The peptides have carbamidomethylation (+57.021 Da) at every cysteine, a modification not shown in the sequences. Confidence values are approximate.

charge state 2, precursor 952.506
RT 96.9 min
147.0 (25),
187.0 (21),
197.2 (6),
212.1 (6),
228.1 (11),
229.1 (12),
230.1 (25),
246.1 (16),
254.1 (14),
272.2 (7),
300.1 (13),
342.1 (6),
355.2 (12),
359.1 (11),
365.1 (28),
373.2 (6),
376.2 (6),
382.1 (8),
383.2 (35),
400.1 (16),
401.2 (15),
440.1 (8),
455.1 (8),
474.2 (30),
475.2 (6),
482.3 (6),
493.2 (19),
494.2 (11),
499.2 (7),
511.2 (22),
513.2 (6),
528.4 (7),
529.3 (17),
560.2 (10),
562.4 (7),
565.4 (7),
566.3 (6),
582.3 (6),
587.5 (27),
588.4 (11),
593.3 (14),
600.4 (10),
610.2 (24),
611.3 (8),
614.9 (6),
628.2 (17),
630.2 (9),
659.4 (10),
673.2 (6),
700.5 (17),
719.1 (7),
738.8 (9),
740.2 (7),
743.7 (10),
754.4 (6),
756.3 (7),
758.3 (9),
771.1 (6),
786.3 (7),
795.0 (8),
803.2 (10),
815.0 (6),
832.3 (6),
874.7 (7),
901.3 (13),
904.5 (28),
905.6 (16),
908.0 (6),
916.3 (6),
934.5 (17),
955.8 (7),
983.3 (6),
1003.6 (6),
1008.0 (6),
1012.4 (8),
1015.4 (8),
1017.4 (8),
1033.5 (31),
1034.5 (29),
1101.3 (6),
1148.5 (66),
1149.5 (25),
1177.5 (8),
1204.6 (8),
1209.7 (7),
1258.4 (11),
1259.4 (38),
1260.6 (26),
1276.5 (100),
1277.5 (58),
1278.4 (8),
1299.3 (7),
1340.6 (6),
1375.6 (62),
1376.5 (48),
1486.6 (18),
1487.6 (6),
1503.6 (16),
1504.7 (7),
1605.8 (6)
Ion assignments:
147.0 → y1 +K
246.1 → y2 +V
359.1 → y3 +I
474.2 → y4 +D
587.5 → y5 +L
700.5 → y6 +I
904.5 → y8 +GF
1033.5 → y9 +E
1148.5 → y10 +D
1276.5 → y11 +Q
1375.6 → y12 +V
1503.6 → y13 +Q
803.2 → y14²⁺ +T
187.0 → b2 +EG
300.1 → b3 +L
529.3 → b5 +TQ
628.2 → b6 +V
756.3 → b7 +Q
1204.6 → b11
228.1 → y2-H2O
229.1 → y2-NH3
342.1 → y3-NH3
1015.4 → y9-H2O
383.2 → b4-H2O
511.2 → b5-H2O
610.2 → b6-H2O
983.3 → b9-NH3
272.2 → a3
373.2 → a4
600.4 → a6
475.2 → y4+i
588.4 → y5+i
905.6 → y8+i
1149.5 → y10+i
1277.5 → y11+i
1376.5 → y12+i
1504.7 → y13+i
Interpretation: EGLTQVQDEGFILDIVK
Chance of being right: 0.99
Molecular formula: C85H138N20O29; Cleavages seen: 14 of 16; Precursor neutral mass: 1902.997 Da; Stretches of unproven order: E1-G2, G10-F11

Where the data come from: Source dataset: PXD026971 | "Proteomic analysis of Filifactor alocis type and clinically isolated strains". Biological source: Filifactor alocis. The sample: material: cells; medium: fastidious anaerobe agar; time: 3 days; extract: tryptic digest (PreOmics iST). Peptides were produced with trypsin as the protease. Instrument = Orbitrap Fusion; fragmentation = HCD. Fragment tolerance: 0.5 m/z.